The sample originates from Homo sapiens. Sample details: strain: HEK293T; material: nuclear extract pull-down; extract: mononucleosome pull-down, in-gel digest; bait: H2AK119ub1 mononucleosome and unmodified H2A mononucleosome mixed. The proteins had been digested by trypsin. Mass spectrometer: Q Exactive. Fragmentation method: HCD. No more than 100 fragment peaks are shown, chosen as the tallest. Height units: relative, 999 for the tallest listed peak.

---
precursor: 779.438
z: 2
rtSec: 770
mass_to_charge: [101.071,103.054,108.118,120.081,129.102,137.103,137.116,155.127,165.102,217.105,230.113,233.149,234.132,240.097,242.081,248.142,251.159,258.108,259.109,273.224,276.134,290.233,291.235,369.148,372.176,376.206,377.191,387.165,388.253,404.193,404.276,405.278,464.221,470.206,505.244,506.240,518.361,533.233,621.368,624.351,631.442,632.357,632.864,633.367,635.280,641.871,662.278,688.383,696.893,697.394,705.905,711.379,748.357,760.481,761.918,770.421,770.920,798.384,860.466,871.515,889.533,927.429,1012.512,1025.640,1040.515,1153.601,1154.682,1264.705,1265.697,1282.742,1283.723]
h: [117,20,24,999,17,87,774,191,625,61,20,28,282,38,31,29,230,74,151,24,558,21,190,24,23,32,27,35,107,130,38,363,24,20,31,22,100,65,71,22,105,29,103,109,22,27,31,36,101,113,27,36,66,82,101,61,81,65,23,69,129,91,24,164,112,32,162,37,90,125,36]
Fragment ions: {"155.127": "y1+", "291.235": "y2+", "405.278": "y3+", "518.361": "y4+", "631.442": "y5+", "760.481": "y6+", "889.533": "y7+", "1025.640": "y8+", "1154.682": "y9+", "1282.742": "y10+", "641.871": "y10++", "705.905": "y11++", "276.134": "b2+", "404.193": "b3+", "533.233": "b4+", "798.384": "b6+", "927.429": "b7+", "464.221": "b7++", "1040.515": "b8+", "1153.601": "b9+", "137.116": "y1-H2O+", "273.224": "y2-H2O+", "388.253": "y3-NH3+", "871.515": "y7-H2O+", "1265.697": "y10-NH3+", "632.864": "y10-H2O++", "633.367": "y10-NH3++", "696.893": "y11-H2O++", "697.394": "y11-NH3++", "259.109": "b2-NH3+", "387.165": "b3-NH3+", "248.142": "a2+", "1012.512": "a8+", "770.421": "p-H2O++", "770.920": "p-NH3++", "230.113": "internal QE-CO", "240.097": "internal QE-H2O", "251.159": "internal NK(+8)", "258.108": "internal QE", "372.176": "internal EEL", "101.071": "immonium Q", "120.081": "immonium F"}
Call: FQQEK(+8)EELINK(+8)K(+8)
Reliability: 99%
Theoretical neutral mass: 1556.8625 Da | Matched intensity: 76% | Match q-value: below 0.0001 | From protein: DNA repair protein RAD50 (RAD50, Q92878) | Location: 922-933 | Measured neutral mass: 1556.861 Da